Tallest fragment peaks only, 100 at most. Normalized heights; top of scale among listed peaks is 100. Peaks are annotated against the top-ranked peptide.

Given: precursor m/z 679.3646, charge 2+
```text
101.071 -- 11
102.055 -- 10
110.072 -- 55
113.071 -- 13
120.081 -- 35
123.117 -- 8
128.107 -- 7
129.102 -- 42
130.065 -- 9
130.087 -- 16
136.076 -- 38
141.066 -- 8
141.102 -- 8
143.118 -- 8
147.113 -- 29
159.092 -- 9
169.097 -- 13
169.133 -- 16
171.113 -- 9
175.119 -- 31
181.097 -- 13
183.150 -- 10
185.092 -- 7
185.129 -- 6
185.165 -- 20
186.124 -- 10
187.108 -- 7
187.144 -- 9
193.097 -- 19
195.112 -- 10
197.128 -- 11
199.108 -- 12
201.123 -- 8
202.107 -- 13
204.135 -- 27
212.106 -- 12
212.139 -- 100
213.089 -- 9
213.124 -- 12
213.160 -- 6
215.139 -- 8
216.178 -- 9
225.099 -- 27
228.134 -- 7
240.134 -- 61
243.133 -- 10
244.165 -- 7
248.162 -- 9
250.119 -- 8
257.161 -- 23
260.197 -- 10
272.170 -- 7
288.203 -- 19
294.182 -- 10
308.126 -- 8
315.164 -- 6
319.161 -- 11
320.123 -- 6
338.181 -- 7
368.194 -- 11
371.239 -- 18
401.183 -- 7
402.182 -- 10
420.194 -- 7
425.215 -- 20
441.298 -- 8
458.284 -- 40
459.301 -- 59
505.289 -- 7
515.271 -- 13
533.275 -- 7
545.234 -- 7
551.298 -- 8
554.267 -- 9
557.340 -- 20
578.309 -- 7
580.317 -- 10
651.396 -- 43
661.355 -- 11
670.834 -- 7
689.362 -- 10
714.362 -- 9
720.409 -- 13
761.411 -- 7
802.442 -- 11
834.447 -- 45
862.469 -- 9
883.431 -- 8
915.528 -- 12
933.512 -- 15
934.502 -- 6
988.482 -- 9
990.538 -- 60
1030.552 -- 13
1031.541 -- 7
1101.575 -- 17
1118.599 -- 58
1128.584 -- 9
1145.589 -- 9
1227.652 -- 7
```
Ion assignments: immonium Q 101.071, a1+ 113.071, immonium Y 136.076, b1+ 141.066, y1+ 175.119, a2+ 212.139, b2+ 240.134, y2-NH3+ 257.161, b3+ 368.194, y3+ 371.239, b4+ 425.215, y5+ 557.340, y6+ 720.409, y7+ 834.447, b8-NH3+ 883.431, y8+ 933.512, y9+ 990.538, y10-NH3+ 1101.575, y10+ 1118.599
Shortlist: {"[Delta:H(2)C(2)]-NVQGVNYVSPVR": "probable"}
Mods: an acetaldehyde adduct on the N-terminus
Backbone bonds with an ion: 9 of 11
Protein match: Dipeptidyl peptidase 1 (Ctsc, P97821)
Position in protein: 238-249
Taxon: Mus musculus
Stretches of unproven order: V8-S9, P10-V11

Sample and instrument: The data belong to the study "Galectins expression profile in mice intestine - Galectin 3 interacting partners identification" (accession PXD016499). The specimen is from Mus musculus. Enzyme used for proteolysis: trypsin. Fragmentation: HCD.